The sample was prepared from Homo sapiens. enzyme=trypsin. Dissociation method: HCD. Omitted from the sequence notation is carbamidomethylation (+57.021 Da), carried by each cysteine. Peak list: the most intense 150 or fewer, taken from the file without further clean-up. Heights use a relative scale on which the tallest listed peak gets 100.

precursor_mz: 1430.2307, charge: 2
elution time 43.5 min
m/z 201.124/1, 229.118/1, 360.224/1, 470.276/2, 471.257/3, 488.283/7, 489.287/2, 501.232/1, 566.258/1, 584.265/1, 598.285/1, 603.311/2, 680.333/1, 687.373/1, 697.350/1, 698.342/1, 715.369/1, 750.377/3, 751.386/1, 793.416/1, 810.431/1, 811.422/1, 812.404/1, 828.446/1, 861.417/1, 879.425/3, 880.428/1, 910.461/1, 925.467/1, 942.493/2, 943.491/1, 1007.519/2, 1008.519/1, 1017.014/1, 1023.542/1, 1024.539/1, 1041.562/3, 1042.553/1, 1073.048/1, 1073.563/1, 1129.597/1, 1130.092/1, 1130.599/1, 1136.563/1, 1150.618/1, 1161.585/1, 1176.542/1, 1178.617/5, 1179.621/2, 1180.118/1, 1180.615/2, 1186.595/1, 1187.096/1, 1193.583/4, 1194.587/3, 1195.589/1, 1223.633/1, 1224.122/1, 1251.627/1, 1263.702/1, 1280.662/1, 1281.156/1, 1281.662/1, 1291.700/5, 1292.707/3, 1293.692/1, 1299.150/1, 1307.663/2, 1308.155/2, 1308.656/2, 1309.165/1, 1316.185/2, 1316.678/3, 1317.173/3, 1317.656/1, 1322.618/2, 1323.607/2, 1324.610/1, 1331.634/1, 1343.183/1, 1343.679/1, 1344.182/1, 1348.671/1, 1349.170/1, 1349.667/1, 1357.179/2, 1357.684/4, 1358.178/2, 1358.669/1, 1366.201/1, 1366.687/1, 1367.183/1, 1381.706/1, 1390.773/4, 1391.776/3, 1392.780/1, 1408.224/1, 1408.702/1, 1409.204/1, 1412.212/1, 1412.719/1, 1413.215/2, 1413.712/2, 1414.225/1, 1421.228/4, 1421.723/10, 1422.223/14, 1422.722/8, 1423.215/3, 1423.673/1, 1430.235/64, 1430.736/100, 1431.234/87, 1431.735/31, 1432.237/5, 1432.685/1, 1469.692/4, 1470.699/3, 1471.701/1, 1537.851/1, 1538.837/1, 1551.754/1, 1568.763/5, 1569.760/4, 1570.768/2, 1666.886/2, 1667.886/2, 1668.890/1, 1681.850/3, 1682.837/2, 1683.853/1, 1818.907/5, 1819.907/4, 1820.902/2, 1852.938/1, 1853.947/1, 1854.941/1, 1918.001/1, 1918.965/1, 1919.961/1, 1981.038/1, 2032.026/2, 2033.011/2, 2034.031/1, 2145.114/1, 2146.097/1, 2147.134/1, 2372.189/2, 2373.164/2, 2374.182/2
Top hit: VEANSTLLNVHIVFEGEKEFDQNVK (prob. 99%)
Modifications: none
Elemental formula: C127H199N33O42
Monoisotopic mass: 2858.4450 Da
Error: +0.6 ppm
Intensity explained: 90%
Cleavages seen: 23 of 24
Protein match: Cysteine and histidine-rich domain-containing protein 1 (CHORDC1, Q9UHD1)
Protein positions: 257-281
Observed mass: 2858.447 Da
Order taken from the database: V1-E2
Peak assignments:
a2	201.124
b2	229.118
y3	360.224
y4-18	470.276
y4-17	471.257
y4	488.283
y4 isotope	489.287
b5	501.232
b6-18	584.265
y5	603.311
b13-17^2+	687.373
b7-18	697.350
b7-17	698.342
b7	715.369
y6	750.377
y6 isotope	751.386
b8-18	810.431
b8-17	811.422
b8	828.446
y7-18	861.417
y7	879.425
y7 isotope	880.428
b9-17	925.467
b9	942.493
b9 isotope	943.491
y8	1007.519
y8 isotope	1008.519
b10-18	1023.542
b10-18 isotope	1024.539
b10	1041.562
y18^2+	1073.048
y19^2+	1129.597
y19^2+ isotope	1130.092
y19^2+ 2nd isotope	1130.599
y9	1136.563
a11	1150.618
b11-17	1161.585
y10-17	1176.542
b11	1178.617
b11 isotope	1179.621
b11 2nd isotope	1180.615
b21^2+	1186.595
b21^2+ isotope	1187.096
y10	1193.583
y10 isotope	1194.587
y10 2nd isotope	1195.589
y21^2+	1223.633
a12	1263.702
y22^2+	1280.662
y22^2+ isotope	1281.156
y22^2+ 2nd isotope	1281.662
b12	1291.700
b12 isotope	1292.707
b23-17^2+	1299.150
b23^2+	1307.663
b23^2+ isotope	1308.155
b23^2+ 2nd isotope	1308.656
b23^2+ 3rd isotope	1309.165
y23^2+	1316.185
y23^2+ isotope	1316.678
y23^2+ 2nd isotope	1317.173
y11	1322.618
b24-17^2+	1348.671
b24-17^2+ isotope	1349.170
b24-17^2+ 2nd isotope	1349.667
b24^2+	1357.179
b24^2+ isotope	1357.684
b24^2+ 2nd isotope	1358.178
b24^2+ 3rd isotope	1358.669
b13	1390.773
b13 isotope	1391.776
b13 2nd isotope	1392.780
prec-18^2+	1421.228
prec-17^2+	1421.723
prec-17^2+ isotope	1422.223
prec-17^2+ 2nd isotope	1422.722
prec-17^2+ 3rd isotope	1423.215
prec^2+	1430.235
prec^2+ isotope	1430.736
prec^2+ 2nd isotope	1431.234
prec^2+ 3rd isotope	1431.735
y12	1469.692
y12 isotope	1470.699
y12 2nd isotope	1471.701
b14	1537.851
y13-17	1551.754
y13	1568.763
y13 isotope	1569.760
y13 2nd isotope	1570.768
b15	1666.886
b15 isotope	1667.886
b15 2nd isotope	1668.890
y14	1681.850
y15	1818.907
y15 isotope	1819.907
y15 2nd isotope	1820.902
b17	1852.938
b17 isotope	1853.947
b17 2nd isotope	1854.941
y16	1918.001
b18	1981.038
y17	2032.026
y18	2145.114
b21	2372.189